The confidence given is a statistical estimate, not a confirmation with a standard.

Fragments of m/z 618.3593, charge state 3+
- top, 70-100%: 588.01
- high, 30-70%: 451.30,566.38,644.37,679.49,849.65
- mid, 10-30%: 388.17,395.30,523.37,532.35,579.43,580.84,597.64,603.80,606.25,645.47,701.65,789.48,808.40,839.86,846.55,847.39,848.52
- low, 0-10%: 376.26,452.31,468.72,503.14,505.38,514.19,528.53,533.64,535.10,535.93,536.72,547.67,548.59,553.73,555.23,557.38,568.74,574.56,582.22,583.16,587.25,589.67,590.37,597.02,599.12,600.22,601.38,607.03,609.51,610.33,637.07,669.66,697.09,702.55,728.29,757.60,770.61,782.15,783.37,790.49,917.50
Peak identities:
  451.30 y1 +K[TMTpro]
  566.38 y2 +D
  679.49 y3 +L
  808.40 y4 +E
  532.35 b3 +[TMTpro]-GAV
  789.48 b6 +SAV
  395.30 b6 2+
  917.50 b7 +Q
  523.37 b8 2+ +Q
  588.01 b9 2+ +E
  644.37 b10 2+ +L
  601.38 b4-H2O
  452.31 y1 13C
Candidate: [TMTpro]-GAVSAVQQELDK[TMTpro]
Confidence: 99%
Close rivals: none
PTMs: a TMTpro tag on the N-terminus and a TMTpro tag on K12 | Molecular formula: C68[13C]14H139N17[15N]4O26 | Precursor error: +0.5 ppm | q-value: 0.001 | From protein: Methionine aminopeptidase 2 (Metap2, O08663) | Species: Mus musculus

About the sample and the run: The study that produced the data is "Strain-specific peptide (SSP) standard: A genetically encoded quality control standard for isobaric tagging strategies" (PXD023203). This one is from Mus musculus. Sample details: material: liver; mixed channels: liver from 8 mouse strains (129S1/SvImJ, A/J, C57BL/6J, CAST/EiJ, NOD/ShiLtJ, NZO/HlLtJ, PWK/PhJ, WSB/EiJ). Digestion: trypsin. Instrument: Orbitrap Eclipse (fragmentation by CID). Fragment masses are of low resolution, good to about 0.5 m/z.